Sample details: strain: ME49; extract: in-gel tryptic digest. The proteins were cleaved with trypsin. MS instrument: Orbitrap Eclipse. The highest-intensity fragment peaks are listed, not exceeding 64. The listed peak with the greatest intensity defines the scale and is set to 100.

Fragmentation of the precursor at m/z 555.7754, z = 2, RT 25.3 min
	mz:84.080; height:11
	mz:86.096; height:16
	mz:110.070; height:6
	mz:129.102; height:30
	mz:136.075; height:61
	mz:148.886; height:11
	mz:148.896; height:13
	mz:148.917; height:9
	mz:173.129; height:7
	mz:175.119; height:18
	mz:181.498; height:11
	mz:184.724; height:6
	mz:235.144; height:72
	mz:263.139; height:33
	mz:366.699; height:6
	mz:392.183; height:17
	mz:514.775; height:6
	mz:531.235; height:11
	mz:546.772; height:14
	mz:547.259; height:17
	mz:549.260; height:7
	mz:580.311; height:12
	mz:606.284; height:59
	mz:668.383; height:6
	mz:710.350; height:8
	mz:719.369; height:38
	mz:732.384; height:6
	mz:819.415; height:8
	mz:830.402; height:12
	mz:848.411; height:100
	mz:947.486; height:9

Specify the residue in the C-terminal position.
Arginine (R)

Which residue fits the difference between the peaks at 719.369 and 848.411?
Gap: 129.042 | Match: glutamate (E) | Residue mass: 129.043

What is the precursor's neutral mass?
1109.536 Da, calculated as (m/z − 1.00728) × 2.

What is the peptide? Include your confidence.
1. YVELGTSGER (high, 99%)

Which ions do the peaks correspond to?
86.096,immonium L/I
136.075,immonium Y
175.119,y1
235.144,a2
263.139,b2
392.183,b3
546.772,precursor-H2O++
547.259,precursor-NH3++
549.260,y5
606.284,y6
719.369,y7
830.402,y8-H2O
848.411,y8
947.486,y9